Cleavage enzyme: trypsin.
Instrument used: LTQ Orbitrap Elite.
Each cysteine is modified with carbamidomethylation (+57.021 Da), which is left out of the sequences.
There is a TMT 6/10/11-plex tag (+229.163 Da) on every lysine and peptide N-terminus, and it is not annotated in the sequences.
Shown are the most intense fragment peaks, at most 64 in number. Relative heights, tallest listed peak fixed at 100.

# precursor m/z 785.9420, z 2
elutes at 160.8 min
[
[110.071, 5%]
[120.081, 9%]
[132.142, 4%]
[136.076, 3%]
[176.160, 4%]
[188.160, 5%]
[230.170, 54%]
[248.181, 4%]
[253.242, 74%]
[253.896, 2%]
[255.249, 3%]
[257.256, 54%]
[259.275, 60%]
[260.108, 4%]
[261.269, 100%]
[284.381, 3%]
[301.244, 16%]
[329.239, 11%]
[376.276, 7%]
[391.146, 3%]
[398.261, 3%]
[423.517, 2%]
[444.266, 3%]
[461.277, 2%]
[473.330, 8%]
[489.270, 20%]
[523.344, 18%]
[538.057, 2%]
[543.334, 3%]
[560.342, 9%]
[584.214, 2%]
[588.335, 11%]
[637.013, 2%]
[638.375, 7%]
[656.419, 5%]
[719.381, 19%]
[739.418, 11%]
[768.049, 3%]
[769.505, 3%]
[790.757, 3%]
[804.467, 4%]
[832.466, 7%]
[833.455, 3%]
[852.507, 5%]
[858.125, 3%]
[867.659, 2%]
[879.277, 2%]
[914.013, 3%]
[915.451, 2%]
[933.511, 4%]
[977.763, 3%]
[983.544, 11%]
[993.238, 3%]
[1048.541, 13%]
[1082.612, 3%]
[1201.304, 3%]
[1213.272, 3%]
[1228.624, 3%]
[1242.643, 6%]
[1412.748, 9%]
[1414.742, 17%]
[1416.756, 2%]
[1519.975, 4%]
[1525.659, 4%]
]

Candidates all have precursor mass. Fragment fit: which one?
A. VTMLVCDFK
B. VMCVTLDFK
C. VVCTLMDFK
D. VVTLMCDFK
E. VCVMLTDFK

Final answer: E, VCVMLTDFK. Tally of matched b and y ions: 7 for A, 9 for B, 9 for C, 7 for D and 15 for E.

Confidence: 0.99
Peak labels: 120.081 imm. F | 230.170 tag ion | 301.244 a1 | 329.239 b1 | 376.276 y1 | 391.146 internal-CVM | 461.277 a2 | 489.270 b2 | 523.344 y2 | 560.342 a3 | 588.335 b3 | 638.375 y3 | 719.381 b4 | 739.418 y4 | 804.467 a5 | 832.466 b5 | 852.507 y5 | 933.511 b6 | 983.544 y6 | 1048.541 b7 | 1082.612 y7 | 1242.643 y8